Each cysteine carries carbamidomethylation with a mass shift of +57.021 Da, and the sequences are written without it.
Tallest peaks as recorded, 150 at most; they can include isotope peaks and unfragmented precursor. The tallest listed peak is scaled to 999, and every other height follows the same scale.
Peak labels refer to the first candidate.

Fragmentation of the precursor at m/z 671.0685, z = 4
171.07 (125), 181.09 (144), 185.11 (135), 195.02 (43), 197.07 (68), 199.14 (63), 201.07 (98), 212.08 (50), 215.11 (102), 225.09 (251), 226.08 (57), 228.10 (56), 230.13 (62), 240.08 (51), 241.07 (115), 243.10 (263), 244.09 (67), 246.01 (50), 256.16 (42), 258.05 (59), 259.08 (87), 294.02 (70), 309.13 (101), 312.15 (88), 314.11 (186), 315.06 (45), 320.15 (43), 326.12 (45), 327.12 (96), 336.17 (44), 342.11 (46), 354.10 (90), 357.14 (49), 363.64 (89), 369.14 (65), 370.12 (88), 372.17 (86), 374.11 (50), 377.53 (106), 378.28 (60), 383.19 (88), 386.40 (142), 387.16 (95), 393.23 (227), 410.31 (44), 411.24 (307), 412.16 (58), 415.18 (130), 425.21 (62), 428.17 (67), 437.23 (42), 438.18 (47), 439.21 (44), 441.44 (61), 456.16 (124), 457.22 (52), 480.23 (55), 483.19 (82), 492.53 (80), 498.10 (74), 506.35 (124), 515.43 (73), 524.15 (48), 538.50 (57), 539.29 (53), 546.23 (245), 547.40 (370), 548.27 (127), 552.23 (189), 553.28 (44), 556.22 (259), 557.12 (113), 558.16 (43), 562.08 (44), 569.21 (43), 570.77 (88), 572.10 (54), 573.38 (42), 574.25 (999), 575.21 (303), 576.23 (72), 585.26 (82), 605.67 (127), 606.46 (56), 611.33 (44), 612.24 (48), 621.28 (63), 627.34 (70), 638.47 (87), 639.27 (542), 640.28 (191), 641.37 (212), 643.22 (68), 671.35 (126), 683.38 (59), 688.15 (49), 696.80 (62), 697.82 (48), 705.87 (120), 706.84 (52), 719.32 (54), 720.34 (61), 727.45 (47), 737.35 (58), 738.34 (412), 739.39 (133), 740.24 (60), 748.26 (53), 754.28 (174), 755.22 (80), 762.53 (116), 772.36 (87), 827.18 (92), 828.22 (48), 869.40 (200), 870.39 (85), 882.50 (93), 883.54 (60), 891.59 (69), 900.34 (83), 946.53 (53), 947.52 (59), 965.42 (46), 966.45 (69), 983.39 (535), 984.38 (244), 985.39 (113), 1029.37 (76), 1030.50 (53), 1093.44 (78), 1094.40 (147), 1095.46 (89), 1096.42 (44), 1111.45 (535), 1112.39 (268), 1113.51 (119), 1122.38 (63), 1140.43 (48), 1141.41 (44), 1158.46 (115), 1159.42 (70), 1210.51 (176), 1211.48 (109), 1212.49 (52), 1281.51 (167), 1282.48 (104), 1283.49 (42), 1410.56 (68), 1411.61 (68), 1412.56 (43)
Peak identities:
185.11  y1 +R[+10.0083]
314.11  y2 +E
415.18  y3 +T
552.23  y4 +H
639.27  y5 +S
738.34  y6 +V
869.40  y7 +M
983.39  y8 +N
1111.45  y9 +Q
1210.51  y10 +V
1281.51  y11 +A
641.37  y11++
1410.56  y12 +E
705.87  y12++
762.53  y13++ +L
225.09  b2 +HS
312.15  b3 +S
411.24  b4 +V
574.25  b5 +Y
772.36  b7 +PT
900.34  b8 +Q
1029.37  b9 +E
1158.46  b10 +E
621.28  y5-H2O
720.34  y6-H2O
965.42  y8-H2O
1093.44  y9-H2O
1094.40  y9-NH3
393.23  b4-H2O
754.28  b7-H2O
1140.43  b10-H2O
197.07  a2
383.19  a4
556.22  b5-H2O or y9++
827.18  y14++ or b22-H2O+++
412.16  b4 isotope
553.28  y4 isotope
575.21  b5 isotope
640.28  y5 isotope
739.39  y6 isotope
755.22  b7-H2O isotope
870.39  y7 isotope
984.38  y8 isotope
1030.50  b9 isotope
1095.46  y9-NH3 isotope
1112.39  y9 isotope
1159.42  b10 isotope
1211.48  y10 isotope
1282.48  y11 isotope
1411.61  y12 isotope
Interpretation: HSSVYPTQEELEAVQNMVSHTER[+10.0083]
Probability: 0.99
Mods: a heavy SILAC label on R23; Chemical formula: C106[13C]6H175N29[15N]4O41S; Theoretical neutral mass: 2680.2427 Da; Precursor error: +0.8 ppm; Backbone bonds with an ion: 20 of 22; Species: Homo sapiens; Neutral mass: 2680.245 Da; Order taken from the database: H1-S2, P6-T7

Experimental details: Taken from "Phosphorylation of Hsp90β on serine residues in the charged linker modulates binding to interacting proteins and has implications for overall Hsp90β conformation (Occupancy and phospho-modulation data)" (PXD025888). The biological material was derived from Homo sapiens. Instrument used: Orbitrap Fusion. MS2 resolution: low (0.5 m/z tolerance).